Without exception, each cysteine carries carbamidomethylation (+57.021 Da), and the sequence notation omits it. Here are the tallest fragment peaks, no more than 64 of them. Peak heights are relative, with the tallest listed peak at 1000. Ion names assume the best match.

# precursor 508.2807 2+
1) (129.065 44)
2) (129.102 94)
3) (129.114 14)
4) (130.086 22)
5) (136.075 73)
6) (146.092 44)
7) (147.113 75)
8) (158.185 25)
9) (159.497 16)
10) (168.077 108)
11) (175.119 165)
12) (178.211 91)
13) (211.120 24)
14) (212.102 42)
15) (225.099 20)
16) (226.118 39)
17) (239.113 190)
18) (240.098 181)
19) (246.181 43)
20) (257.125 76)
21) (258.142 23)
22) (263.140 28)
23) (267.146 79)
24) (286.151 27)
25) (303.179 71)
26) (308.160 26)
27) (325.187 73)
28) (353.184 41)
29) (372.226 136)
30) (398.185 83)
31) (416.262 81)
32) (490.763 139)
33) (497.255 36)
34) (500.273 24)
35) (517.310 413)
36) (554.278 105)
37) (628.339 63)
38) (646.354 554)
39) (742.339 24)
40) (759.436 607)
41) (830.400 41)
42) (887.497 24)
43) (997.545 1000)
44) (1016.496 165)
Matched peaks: 175.119 -> y1+; 303.179 -> y2+; 416.262 -> y3+; 517.310 -> y4+; 646.354 -> y5+; 759.436 -> y6+; 887.497 -> y7+; 257.125 -> b2+; 286.151 -> y2-NH3+; 628.339 -> y5-H2O+; 239.113 -> b2-H2O+; 240.098 -> b2-NH3+; 353.184 -> b3-NH3+; 129.114 -> Imm-R
Call: QQIETLQR (near certain)
Mods: none | Molecular formula: C42H74N14O15 | Monoisotopic mass: 1014.5458 Da | Precursor mass error: +1.0 ppm | Explained intensity: 48% | Source protein: Vacuolar protein sorting-associated protein 11 homolog (LOC113499665, A0A7E5W690)

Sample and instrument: Species in the dataset: Spodoptera frugiperda and Trichoplusia ni. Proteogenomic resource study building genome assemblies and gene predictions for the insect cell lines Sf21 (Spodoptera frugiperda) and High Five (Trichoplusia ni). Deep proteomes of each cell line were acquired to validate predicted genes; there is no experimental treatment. Recorded for this sample: strain: High Five; material: cells; extract: tryptic peptides, high pH reversed-phase prefractionated; method: MaxQuant Andromeda peak list, HCD FTMS. For digestion, trypsin was used. Multiply charged fragments may be listed at their singly charged m/z, since the data were charge-deconvoluted.